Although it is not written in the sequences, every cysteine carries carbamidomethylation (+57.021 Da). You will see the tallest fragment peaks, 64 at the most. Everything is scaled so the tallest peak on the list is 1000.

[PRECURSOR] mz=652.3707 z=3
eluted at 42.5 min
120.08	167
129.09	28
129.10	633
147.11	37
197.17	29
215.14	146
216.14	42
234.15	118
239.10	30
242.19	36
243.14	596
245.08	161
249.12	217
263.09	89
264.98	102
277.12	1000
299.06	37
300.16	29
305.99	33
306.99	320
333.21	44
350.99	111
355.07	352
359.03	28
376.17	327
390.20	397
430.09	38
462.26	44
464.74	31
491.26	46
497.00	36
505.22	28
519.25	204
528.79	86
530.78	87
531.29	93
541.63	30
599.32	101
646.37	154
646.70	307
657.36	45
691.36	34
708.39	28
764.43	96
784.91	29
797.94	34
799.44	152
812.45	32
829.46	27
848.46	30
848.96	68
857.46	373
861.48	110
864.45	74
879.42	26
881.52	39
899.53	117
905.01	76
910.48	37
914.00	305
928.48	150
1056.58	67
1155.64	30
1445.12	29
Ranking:
  KLGELTGTVKESLHEVSK	0.99
Chemical formula: C85H147N23O29; Monoisotopic mass: 1954.0735 Da; Source protein: Mitochondrial import inner membrane translocase subunit TIM44 (TIMM44, O43615); Taxon: Homo sapiens; Observed mass: 1954.090 Da
Assignments: [(129.10, "y(1)-H2O"), (147.11, "y(1)"), (216.14, "y(2)-H2O"), (234.15, "y(2)"), (242.19, "b(2)"), (300.16, "LGE internal"), (333.21, "y(3)"), (462.26, "y(4)"), (464.74, "y(8)++"), (528.79, "y(9)++"), (599.32, "y(5)"), (646.37, "prec-H2O+++"), (646.70, "prec-NH3+++"), (657.36, "y(12)++"), (764.43, "y(14)++"), (799.44, "y(7)"), (848.46, "y(16)-H2O++"), (857.46, "y(16)++"), (861.48, "b(16)++"), (881.52, "b(9)-H2O"), (899.53, "b(9)"), (905.01, "b(17)++"), (910.48, "y(8)-H2O"), (914.00, "y(17)++"), (928.48, "y(8)"), (1056.58, "y(9)"), (1155.64, "y(10)")]

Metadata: The biological source of the sample is Homo sapiens. Proteins were digested with trypsin. For these spectra the fragmentation method was HCD.